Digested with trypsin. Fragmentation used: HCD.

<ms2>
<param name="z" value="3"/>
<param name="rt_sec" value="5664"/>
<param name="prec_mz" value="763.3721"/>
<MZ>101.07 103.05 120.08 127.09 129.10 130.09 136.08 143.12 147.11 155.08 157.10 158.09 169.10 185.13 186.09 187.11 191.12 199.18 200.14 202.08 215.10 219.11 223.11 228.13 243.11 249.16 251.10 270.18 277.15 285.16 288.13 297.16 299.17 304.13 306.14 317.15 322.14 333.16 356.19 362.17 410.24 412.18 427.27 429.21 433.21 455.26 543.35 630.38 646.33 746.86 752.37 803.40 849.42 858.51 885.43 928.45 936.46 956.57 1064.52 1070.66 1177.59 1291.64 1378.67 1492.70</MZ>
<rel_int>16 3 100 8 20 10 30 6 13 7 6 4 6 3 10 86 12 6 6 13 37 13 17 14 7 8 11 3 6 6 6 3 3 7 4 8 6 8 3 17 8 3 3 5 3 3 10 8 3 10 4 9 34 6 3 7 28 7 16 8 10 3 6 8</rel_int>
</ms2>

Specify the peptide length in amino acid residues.
Peptide length = 21 residues.

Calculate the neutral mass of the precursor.
2287.094 Da [(m/z − 1.00728) × 3].

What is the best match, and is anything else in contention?
DVFASYLNSNIQSPSMRSSGK (secure)

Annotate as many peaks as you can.
120.08 (immonium F), 187.11 (a(2)), 215.10 (b(2)), 849.42 (y(8)), 136.08 (immonium Y), 936.46 (y(9)), 129.10 (y(1)-H2O), 362.17 (b(3)), 223.11 (int. SY-CO), 1064.52 (y(10)), 101.07 (immonium Q), 228.13 (int. LN), 202.08 (int. NS), 219.11 (int. FA), 147.11 (y(1)), 191.12 (int. FA-CO), 251.10 (int. SY), 130.09 (y(1)-NH3), 1177.59 (y(11)), 746.86 (y(14)²⁺), 803.40 (y(15)²⁺), 1492.70 (y(14)), 249.16 (int. YL-CO), 304.13 (int. ASY-H2O), 928.45 (y(17)²⁺), 200.14 (int. LN-CO), 277.15 (int. YL), 322.14 (int. ASY), 288.13 (int. FAS-H2O), 1378.67 (y(13)), 429.21 (int. LNSN), 752.37 (y(7)), 306.14 (int. FAS), 433.21 (b(4)), 646.33 (y(12)²⁺), 1291.64 (y(12)), 356.19 (int. NIQ)

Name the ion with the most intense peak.
At m/z 120.08 the ion is immonium F, which denotes the immonium ion of phenylalanine.

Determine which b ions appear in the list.
b2, b3 and b4.

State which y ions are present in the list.
y1, y7, y8, y9, y10, y11, y12, y13, y14, y15 and y17.

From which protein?
Zinc finger CCHC domain-containing protein 8 (Zcchc8, Q9CYA6), residues 399 to 419.